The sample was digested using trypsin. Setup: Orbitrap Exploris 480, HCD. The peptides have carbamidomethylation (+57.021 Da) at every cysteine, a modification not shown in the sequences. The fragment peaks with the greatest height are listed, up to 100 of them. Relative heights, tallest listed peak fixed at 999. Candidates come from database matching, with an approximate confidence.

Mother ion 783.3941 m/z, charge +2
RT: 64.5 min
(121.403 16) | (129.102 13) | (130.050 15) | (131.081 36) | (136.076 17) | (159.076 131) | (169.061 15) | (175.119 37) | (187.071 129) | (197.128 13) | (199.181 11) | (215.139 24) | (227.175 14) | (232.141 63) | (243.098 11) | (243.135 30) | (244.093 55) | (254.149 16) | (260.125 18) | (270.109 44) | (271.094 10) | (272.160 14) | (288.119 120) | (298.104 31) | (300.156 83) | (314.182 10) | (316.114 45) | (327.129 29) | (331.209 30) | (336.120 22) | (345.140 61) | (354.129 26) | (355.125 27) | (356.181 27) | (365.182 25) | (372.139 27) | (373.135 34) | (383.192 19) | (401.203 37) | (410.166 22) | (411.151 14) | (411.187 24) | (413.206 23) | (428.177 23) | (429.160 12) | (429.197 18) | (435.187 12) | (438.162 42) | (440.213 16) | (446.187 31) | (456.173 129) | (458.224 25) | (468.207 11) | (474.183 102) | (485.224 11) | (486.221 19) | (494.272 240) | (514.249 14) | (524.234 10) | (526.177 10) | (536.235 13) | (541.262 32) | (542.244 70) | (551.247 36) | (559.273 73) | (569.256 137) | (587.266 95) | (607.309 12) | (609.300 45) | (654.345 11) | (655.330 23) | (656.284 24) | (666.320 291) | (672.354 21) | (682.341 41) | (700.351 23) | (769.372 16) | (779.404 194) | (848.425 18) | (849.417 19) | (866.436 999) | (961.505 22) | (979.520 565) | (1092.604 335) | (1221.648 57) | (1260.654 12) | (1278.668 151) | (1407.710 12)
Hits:
1. TGEGELISLGDYVGR, 99%
Modified residues: none
Chemical formula: C67H108N18O25
Share of listed intensity explained: 86%
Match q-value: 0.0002
Neutral mass: 1564.774 Da
Stretches of unproven order: T1-G2
Marked peaks:
866.44	y8
979.52	y9
1092.60	y10
666.32	y6
494.27	y4
779.40	y7
1278.67	y12
569.26	b6-H2O
159.08	b2
456.17	b5-H2O
187.07	internal GE
288.12	b3
474.18	b5
587.27	b6
300.16	internal GEL
559.27	a6
232.14	y2
345.14	b4
1221.65	y11
244.09	internal GEG
609.30	y5
316.11	internal EGE
270.11	b3-H2O
682.34	b7-H2O
175.12	y1
131.08	a2
373.14	internal GEGE
446.19	a5
298.10	internal EGE-H2O
243.14	internal EL
331.21	y3
327.13	b4-H2O
215.14	internal EL-CO
700.35	b7
961.51	y9-H2O
336.12	internal GDY
672.35	a7
849.42	y8-NH3
848.43	y8-H2O
260.13	a3
429.20	internal EGEL
136.08	immonium Y
769.37	b8-H2O
169.06	internal GE-H2O
227.18	internal LI
435.19	internal GDYV
1407.71	y13
1260.65	y12-H2O
199.18	internal LI-CO
314.18	y3-NH3